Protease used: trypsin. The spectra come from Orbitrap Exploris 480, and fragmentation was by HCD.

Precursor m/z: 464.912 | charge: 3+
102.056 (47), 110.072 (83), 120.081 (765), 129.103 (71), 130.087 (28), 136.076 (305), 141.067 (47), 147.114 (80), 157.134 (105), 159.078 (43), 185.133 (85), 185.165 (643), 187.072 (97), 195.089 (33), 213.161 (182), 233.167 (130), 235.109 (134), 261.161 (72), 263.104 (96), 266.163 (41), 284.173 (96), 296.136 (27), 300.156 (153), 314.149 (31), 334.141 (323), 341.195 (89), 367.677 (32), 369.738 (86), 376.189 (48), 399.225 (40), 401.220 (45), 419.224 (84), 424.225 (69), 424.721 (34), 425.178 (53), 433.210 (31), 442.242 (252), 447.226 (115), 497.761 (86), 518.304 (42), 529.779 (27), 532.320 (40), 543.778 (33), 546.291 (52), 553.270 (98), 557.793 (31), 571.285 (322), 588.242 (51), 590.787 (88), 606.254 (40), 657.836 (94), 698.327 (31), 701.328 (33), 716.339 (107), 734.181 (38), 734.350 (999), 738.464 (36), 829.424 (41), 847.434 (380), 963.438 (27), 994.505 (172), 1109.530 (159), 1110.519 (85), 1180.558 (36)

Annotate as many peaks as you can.
102.056 immonium E; 110.072 immonium H; 120.081 immonium F; 129.103 y1-18; 130.087 y1-17; 136.076 immonium Y; 141.067 internal-TG-18; 147.114 y1; 159.078 internal-TG; 185.165 a2; 187.072 internal-AD; 195.089 internal-GH; 213.161 b2; 233.167 internal-FL-28; 235.109 internal-DF-28; 261.161 internal-FL; 263.104 internal-DF; 266.163 y2-18; 284.173 y2; 296.136 internal-TGH; 300.156 internal-LAD; 334.141 internal-ADF; 341.195 y3; 367.677 y6^2; 376.189 internal-DFL; 399.225 b4; 424.225 y7^2; 425.178 internal-ETGH; 442.242 y4; 447.226 internal-LADF; 546.291 b5; 553.270 y5-18; 571.285 y5; 590.787 y10^2; 716.339 y6-18; 734.350 y6; 829.424 y7-18; 847.434 y7; 994.505 y8; 1180.558 y10

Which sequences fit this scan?
VLADFLYETGHK
Match confidence: very strong
Close rivals: none found

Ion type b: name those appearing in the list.
b2, b4 and b5.

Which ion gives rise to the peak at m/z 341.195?
m/z 341.195: y3, the last 3 residues (GHK), charge 1+.

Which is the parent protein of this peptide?
Transposase, IS605 OrfB family, central region (SAMN02745219_00708, A0A1M6CPI9, Desulfofundulus thermosubterraneus), residues 279 to 290.

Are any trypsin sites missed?
Zero missed sites.